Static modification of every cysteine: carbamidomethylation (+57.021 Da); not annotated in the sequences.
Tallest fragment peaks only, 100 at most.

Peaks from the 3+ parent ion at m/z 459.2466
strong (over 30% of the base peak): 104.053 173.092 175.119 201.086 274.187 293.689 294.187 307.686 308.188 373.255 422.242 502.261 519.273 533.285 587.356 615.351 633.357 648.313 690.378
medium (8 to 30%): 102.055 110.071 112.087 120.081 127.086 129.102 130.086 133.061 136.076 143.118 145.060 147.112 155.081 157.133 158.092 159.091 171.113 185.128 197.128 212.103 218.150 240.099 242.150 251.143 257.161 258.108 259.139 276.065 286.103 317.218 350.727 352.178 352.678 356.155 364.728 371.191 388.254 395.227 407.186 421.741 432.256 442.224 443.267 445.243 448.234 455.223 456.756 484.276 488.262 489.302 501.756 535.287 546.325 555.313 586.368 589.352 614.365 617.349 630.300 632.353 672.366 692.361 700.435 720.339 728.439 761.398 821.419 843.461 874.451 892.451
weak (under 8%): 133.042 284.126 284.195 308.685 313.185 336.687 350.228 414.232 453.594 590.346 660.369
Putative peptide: AEIGIAMGSGTAVAK (high, 99%)
Neutral mass: 1374.718 Da; Residues the ladder does not order: A1-E2, I3-G4
Fragment ions: immonium E = 102.055, immonium M = 104.053, y1-H2O = 129.102, y1-NH3 = 130.086, y1 = 147.112, a2 = 173.092, b2 = 201.086, y2 = 218.150, int GIA = 242.150, int IGI = 284.195, y3 = 317.218, y8-H2O++ = 336.687, b4 = 371.191, y4 = 388.254, b5 = 484.276, y5 = 489.302, y6 = 546.325, b6 = 555.313, y7-H2O = 615.351, y7 = 633.357, y8-H2O = 672.366, y8 = 690.378, y9 = 821.419, y10-H2O = 874.451, y10 = 892.451

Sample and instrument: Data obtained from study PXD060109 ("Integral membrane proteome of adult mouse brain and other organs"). Taxon: Mus musculus. Digestion of the proteins employed trypsin.